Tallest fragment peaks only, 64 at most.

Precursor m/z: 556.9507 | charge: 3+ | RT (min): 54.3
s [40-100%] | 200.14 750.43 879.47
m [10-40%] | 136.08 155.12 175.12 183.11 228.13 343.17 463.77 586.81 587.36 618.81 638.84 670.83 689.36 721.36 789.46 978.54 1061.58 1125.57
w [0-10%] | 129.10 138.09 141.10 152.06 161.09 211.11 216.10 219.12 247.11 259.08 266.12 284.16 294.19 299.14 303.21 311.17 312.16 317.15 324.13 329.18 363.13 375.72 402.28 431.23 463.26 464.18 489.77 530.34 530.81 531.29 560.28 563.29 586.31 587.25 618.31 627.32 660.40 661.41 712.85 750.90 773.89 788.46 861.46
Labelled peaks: y1 at 175.12, y2 at 303.21, y3 at 402.28, y4 at 530.34, y5 at 587.36, y5²⁺ at 294.19, y6 at 750.43, y6²⁺ at 375.72, y7 at 879.47, y8 at 978.54, y8²⁺ at 489.77, y9 at 1125.57, y9²⁺ at 563.29, y10²⁺ at 627.32, y11²⁺ at 670.83, y12²⁺ at 721.36, b2 at 228.13, b3 at 329.18, y7-H2O at 861.46, y7-H2O²⁺ at 431.23, y9-CH4SO at 1061.58, y9-CH4SO²⁺ at 531.29, y10-H2O²⁺ at 618.31, y10-NH3²⁺ at 618.81, y11-CH4SO²⁺ at 638.84, y12-CH4SO²⁺ at 689.36, b2-NH3 at 211.11, b3-H2O at 311.17, b3-NH3 at 312.16, a2 at 200.14, SQ internal at 216.10, M[Oxidation]V-CO internal at 219.12, M[Oxidation]V internal at 247.11, TSQ-H2O internal at 299.14, TSQ internal at 317.15, SQM[Oxidation] internal at 363.13, TSQM[Oxidation] internal at 464.18, Y immonium at 136.08
Best match: NLTSQM[Oxidation]VEYGQVKR
Assignment confidence: high, 99%
Bonds covered: 12 of 13
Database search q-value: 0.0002
Stretches of unproven order: N1-L2

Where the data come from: Digestion enzyme: trypsin. Fragmentation by HCD; spectra measured on Q Exactive HF.